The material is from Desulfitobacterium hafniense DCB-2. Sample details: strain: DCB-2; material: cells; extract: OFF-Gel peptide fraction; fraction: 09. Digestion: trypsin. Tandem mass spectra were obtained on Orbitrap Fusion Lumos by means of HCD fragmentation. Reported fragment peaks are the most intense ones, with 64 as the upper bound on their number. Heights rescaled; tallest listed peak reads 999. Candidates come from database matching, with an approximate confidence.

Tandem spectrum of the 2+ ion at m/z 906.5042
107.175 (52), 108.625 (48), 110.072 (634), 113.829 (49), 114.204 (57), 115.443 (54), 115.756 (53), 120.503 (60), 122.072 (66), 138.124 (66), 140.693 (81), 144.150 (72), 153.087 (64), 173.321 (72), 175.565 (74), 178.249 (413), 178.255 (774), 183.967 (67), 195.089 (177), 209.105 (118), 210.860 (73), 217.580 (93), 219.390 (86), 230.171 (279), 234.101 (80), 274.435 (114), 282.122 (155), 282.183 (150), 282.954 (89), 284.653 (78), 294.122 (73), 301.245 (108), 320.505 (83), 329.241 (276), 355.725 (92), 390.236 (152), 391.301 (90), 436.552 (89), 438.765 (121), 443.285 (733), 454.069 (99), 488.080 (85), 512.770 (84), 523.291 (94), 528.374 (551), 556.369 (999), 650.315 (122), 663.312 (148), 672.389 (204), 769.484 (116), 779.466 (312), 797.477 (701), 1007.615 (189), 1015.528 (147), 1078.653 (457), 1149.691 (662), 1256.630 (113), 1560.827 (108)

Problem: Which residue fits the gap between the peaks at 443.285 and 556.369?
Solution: Observed difference: 113.084. Matching residue: leucine or isoleucine (L/I). Residue mass: 113.084.

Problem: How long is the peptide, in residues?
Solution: 16 residues.

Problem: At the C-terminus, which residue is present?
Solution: Tyrosine, i.e. Y.

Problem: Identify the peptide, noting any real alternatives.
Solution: {"[TMT6plex]-VNIPGSPLAAHGSLSY": "high, 99%"}

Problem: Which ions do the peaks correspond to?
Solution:
  110.07 immonium H
  195.09 internal HG
  209.11 internal AH
  230.17 cleaved tag
  282.12 internal HGS
  282.18 internal PLA
  301.25 a1
  329.24 b1
  443.29 b2
  523.29 internal PGSPLA
  528.37 a3
  556.37 b3
  663.31 y6
  672.39 b12++
  769.48 a6
  779.47 b6-H2O
  797.48 b6
  1007.62 b8
  1015.53 y10
  1078.65 b9
  1149.69 b10
  1256.63 y13

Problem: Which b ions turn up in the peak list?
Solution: b1, b2, b3, b6, b8, b9, b10 and b12.

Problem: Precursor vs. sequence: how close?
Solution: A theoretical m/z of 906.4963 puts the error at +8.7 ppm.

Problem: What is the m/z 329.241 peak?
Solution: The peak at m/z 329.241 is b1: the first residue (V), charge 1+.